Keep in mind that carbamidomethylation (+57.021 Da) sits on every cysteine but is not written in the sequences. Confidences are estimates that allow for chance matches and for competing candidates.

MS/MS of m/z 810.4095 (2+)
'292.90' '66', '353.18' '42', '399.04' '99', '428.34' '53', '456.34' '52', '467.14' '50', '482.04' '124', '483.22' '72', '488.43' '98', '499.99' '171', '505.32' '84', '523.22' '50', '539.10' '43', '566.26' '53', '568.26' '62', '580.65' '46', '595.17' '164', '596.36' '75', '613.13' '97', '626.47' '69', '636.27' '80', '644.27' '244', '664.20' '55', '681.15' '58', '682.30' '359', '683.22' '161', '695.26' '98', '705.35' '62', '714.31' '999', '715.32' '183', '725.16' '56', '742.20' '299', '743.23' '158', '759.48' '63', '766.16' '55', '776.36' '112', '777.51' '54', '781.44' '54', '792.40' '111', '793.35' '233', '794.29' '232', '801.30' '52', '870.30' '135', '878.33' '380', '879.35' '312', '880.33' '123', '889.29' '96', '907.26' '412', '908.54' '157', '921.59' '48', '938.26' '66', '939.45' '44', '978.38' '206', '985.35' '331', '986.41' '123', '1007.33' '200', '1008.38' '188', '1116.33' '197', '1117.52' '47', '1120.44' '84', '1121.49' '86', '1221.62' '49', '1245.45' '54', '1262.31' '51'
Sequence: [+26.0157]-NEETLEPVPYFQK [fairly confident, 85%]
Mods: an acetaldehyde adduct on the N-terminus; Calculated mass: 1618.7879 Da; Error: +10.2 ppm; Cleavages seen: 6 of 12; Protein's organism: Escherichia coli; Order not shown by the fragments: N1-E3, P9-K13
Interpreted peaks:
878.33	y7
682.30	y5
742.20	b6
1007.33	y8
499.99	b4
595.17	b5-H2O
683.22	y5 isotope
743.23	b6 isotope
482.04	b4-H2O
399.04	b3
613.13	b5
1120.44	y9
596.36	b5-H2O isotope
938.26	b8
568.26	y4-NH3
725.16	b6-NH3
664.20	y5-H2O
781.44	y6
801.30	parent-H2O^2
1221.62	y10
939.45	b8 isotope

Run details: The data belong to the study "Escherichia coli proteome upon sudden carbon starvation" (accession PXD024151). The biological material was derived from Escherichia coli. Sample conditions: material: cells. Enzyme: trypsin. Peptides were fragmented with CID and the spectra were recorded on LTQ Orbitrap Elite. Fragment tolerance: 0.5 m/z.